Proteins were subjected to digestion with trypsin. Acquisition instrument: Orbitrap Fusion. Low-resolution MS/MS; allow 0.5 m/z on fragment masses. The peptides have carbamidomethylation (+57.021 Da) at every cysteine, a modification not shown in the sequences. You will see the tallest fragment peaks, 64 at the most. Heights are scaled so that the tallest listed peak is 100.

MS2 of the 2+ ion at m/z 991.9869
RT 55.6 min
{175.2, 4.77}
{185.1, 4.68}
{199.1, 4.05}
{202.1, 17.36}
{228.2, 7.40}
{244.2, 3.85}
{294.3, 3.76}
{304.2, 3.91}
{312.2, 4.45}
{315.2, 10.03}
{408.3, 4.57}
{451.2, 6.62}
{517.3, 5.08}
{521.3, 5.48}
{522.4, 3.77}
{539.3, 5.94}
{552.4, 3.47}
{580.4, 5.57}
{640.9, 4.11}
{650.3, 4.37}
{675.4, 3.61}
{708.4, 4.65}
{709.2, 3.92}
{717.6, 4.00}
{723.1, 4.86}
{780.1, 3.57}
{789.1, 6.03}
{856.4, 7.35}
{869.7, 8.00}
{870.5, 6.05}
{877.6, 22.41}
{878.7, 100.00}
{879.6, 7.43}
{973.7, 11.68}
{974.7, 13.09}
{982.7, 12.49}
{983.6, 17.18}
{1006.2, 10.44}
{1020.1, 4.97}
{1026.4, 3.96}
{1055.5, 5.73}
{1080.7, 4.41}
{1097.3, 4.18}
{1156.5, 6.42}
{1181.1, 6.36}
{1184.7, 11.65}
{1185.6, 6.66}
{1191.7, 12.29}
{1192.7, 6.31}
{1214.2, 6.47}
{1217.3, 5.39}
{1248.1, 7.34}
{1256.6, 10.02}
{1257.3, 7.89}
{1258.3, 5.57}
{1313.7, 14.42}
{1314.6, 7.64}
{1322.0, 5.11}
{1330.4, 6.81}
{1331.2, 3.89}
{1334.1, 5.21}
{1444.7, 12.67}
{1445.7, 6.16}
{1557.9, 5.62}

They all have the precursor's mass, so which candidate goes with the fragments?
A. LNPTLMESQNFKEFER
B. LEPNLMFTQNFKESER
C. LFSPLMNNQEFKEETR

Option: A; peptide: LNPTLMESQNFKEFER. Count of matched b and y ions: 14 for A, 4 for B and 2 for C.

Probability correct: 99%
Peaks accounted for: 175.2 = y1; 228.2 = b2; 304.2 = y2; 408.3 = b4-H2O; 451.2 = y3; 521.3 = b5-H2O; 539.3 = b5; 580.4 = y4; 708.4 = y5; 723.1 = y11^2; 878.7 = y14^2; 982.7 = p-H2O^2; 1184.7 = y9; 1185.6 = y9 13C; 1313.7 = y10; 1314.6 = y10 13C; 1444.7 = y11; 1445.7 = y11 13C; 1557.9 = y12